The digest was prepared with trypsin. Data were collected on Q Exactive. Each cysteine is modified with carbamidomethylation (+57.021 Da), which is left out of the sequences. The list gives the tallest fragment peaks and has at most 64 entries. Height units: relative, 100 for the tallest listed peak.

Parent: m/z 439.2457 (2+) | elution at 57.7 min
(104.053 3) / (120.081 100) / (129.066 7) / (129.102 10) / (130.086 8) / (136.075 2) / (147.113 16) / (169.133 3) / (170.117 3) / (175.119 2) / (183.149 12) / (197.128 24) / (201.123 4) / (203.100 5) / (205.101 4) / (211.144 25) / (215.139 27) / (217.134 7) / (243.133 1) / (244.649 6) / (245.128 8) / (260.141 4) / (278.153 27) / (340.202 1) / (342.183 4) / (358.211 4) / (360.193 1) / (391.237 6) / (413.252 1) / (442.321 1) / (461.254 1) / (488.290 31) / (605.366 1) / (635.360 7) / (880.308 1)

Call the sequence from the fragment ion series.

The precursor ion at m/z 439.2457 carries charge 2+, so its neutral mass is 876.477 Da.

Reading the y ions from the C-terminus, with water plus a proton (19.018) as the start:
y1 147.113: +128.095 = K
y2 278.153: +131.040 = M
y3 391.237: +113.084 = L/I
y4 488.290: +97.053 = P
y5 635.360: +147.070 = F
Beyond the last y ion, up to the whole peptide (MH+): 242.12 = possibly E + L/I, or K + N (order not shown)

The steps fix (242.12 Da)FPLMK, where a mass stands for residues that they leave open. Read L as L or I.

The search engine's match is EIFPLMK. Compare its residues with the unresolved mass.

EI accounts for the 242.12 gap (calc. 242.127).
Its calculated mass is 876.478 Da, and the precursor gives 876.477.

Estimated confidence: firm, 99%
Peak labels: 104.053 M immonium; 120.081 F immonium; 129.102 y1-H2O; 130.086 y1-NH3; 147.113 y1; 183.149 PL-CO internal; 211.144 PL internal; 215.139 a2; 217.134 FP-CO internal; 243.133 b2; 244.649 y4++; 245.128 FP internal; 260.141 y2-H2O; 278.153 y2; 342.183 PLM internal; 358.211 IFP internal; 391.237 y3; 488.290 y4; 635.360 y5